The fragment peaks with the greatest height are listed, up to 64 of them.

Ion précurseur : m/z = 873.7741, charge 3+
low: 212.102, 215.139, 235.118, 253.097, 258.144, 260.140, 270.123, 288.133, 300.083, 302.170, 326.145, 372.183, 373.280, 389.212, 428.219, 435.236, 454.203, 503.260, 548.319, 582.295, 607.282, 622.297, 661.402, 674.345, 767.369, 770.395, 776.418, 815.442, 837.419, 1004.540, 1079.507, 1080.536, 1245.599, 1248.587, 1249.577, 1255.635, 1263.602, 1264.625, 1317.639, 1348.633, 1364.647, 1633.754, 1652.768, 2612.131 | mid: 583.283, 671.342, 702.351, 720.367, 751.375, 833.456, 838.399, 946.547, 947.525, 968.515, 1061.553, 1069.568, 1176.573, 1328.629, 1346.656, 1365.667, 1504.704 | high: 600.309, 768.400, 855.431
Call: GDLPHSILLDDSTWTLSPAPNNQK
Match confidence: 99%
PTMs: none
Theoretical neutral mass: 2618.2976 Da
Precursor error: +1.1 ppm
Explained intensity: 88%
Measured neutral mass: 2618.300 Da
Stretches of unproven order: G1-S6, N22-K24
Identified fragments: y(3) 389.212 | y(4) 503.260 | y(5) 600.309 | y(6) 671.342 | y(7) 768.400 | y(8) 855.431 | y(8)(2+) 428.219 | y(9) 968.515 | y(10) 1069.568 | y(11) 1255.635 | b(6) 607.282 | b(7) 720.367 | b(8) 833.456 | b(9) 946.547 | b(10) 1061.553 | b(11) 1176.573 | b(12) 1263.602 | b(13) 1364.647 | y(3)-NH3 372.183 | y(5)-NH3 583.283 | y(7)-NH3 751.375 | y(8)-H2O 837.419 | y(8)-NH3 838.399 | b(7)-H2O 702.351 | b(8)-H2O 815.442 | b(12)-H2O 1245.599 | b(13)-H2O 1346.656 | b(15)-H2O 1633.754 | a(3) 258.144 | internal PN 212.102 | internal TL 215.139 | internal PH 235.118 | internal TW-CO 260.140 | internal TW-H2O 270.123 | internal TW 288.133 | internal TLS 302.170 | internal PNN 326.145 | internal LPHS 435.236 | internal PNNQ 454.203 | internal PHSIL 548.319 | internal PAPNNQ 622.297 | internal PHSILL 661.402

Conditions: Sample origin: Sordaria macrospora. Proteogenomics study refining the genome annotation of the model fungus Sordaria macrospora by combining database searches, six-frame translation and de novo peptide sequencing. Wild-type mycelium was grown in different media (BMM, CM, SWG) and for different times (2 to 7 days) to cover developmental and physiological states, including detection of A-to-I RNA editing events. Sample details: strain: R19027 (wild type); genotype: wild type; genome: PRJNA391581; material: mycelium; time: 7 days; medium: BMM liquid medium; method: trypsin digestion, pH 8. enzyme=trypsin.